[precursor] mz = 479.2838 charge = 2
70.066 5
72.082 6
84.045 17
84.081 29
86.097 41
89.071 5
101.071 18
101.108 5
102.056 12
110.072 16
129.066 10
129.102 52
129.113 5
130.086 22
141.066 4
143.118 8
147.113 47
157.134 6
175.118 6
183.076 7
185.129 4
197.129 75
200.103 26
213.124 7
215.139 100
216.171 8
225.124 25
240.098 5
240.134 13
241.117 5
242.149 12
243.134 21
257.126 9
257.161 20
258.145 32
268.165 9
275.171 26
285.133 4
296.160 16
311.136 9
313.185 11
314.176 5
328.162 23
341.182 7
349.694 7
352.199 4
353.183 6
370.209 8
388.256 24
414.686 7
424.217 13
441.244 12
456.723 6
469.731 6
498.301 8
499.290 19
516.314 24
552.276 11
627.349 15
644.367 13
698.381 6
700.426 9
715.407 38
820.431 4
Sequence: QQLEKRR
How sure: 25%
Other possibilities: KEPLETLK, 5%
The fragments do not clearly separate these candidates.
Precursor neutral mass: 956.553 Da
Assignments, taking the likeliest candidate: y1 (175.118) | b2 (257.126) | b3 (370.209) | b5 (627.349) | b5++ (314.176) | b2-NH3 (240.098) | b3-H2O (352.199) | b3-NH3 (353.183) | a1 (101.071) | E-H2O immonium (84.045) | K-NH3 immonium (84.081) | L/I immonium (86.097) | K immonium (101.108) | E immonium (102.056) | R immonium (129.113)

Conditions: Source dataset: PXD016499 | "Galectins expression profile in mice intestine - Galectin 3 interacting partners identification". Biological source: Mus musculus. Protein cleavage by trypsin. Tandem mass spectra were obtained by HCD.